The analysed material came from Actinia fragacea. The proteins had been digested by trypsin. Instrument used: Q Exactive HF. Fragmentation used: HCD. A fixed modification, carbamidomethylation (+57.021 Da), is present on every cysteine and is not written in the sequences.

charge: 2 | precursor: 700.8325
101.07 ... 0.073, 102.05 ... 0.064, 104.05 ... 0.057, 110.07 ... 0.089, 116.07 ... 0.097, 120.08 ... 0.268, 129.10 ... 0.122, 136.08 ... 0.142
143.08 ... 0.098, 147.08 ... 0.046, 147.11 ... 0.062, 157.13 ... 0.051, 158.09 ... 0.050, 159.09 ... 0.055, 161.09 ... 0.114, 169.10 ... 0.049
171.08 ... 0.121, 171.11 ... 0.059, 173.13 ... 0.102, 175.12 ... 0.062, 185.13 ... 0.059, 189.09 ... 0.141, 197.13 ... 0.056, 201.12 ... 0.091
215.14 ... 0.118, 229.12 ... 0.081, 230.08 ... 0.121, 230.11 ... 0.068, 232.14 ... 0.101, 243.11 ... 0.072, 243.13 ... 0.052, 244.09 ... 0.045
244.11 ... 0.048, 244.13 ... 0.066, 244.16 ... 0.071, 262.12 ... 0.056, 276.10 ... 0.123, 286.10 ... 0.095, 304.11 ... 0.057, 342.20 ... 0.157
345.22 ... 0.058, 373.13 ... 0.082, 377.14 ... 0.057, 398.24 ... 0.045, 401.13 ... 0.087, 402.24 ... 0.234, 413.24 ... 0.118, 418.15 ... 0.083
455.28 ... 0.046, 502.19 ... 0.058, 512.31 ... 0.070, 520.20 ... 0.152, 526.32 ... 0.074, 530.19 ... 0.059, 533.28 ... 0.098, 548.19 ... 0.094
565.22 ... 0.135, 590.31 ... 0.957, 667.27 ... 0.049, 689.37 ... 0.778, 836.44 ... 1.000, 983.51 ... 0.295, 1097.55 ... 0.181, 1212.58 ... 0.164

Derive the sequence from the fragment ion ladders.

The 2+ precursor ion, m/z 700.8325, has neutral mass 1399.650 Da.

The y ions, taken from the C-terminus, build up from water plus a proton (19.018):
y1 175.12: +156.10 = R
y2 232.14: +57.02 = G
y3 345.22: +113.08 = L/I
y4 402.24: +57.02 = G
y5 533.28: +131.04 = M
y6 590.31: +57.03 = G
y7 689.37: +99.06 = V
y8 836.44: +147.07 = F
y9 983.51: +147.07 = F
y10 1097.55: +114.04 = N
y11 1212.58: +115.03 = D
Difference between MH+ and the last y ion: 188.08 = perhaps G + M, or S + T (order unknown)

b series read N-terminus first; origin at a proton (1.007):
b2 189.09: +188.08 = perhaps S + T (order unknown)
b3 304.11: +115.02 = D
b4 418.15: +114.04 = N
b5 565.22: +147.07 = F

Partial sequence: [188.08]DNFFVGMGLGR. L is written for L/I.

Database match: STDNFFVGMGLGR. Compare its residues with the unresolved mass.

188.08 Da is ST, whose residues add up to 188.080.
Whole peptide: calculated 1399.655 Da, measured 1399.650.

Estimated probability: 99%
Peak annotations: 104.05: immonium M, 120.08: immonium F, 158.09: y1-NH3, 161.09: a2, 171.08: b2-H2O, 171.11: internal GL, 175.12: y1, 189.09: b2, 230.08: internal DN, 232.14: y2, 262.12: internal NF, 286.10: b3-H2O, 304.11: b3, 345.22: y3, 377.14: internal DNF, 401.13: b4-NH3, 402.24: y4, 418.15: b4, 533.28: y5, 548.19: b5-NH3, 565.22: b5, 590.31: y6, 689.37: y7, 836.44: y8, 983.51: y9, 1097.55: y10, 1212.58: y11